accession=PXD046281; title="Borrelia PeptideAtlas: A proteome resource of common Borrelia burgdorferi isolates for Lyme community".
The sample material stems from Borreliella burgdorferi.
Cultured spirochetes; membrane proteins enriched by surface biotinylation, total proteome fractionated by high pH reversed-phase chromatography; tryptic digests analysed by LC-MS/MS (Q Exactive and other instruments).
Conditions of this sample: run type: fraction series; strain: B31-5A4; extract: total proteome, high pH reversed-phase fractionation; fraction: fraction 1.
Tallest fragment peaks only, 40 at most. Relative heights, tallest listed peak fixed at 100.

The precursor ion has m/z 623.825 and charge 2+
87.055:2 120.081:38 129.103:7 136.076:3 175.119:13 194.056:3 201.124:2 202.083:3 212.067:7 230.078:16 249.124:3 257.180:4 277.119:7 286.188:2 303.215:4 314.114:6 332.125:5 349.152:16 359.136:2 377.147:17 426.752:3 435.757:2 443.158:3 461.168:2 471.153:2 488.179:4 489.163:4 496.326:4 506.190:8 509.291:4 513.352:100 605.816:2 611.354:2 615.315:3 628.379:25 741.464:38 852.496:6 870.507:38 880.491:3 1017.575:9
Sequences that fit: unknown
Precursor neutral mass: 1245.635 Da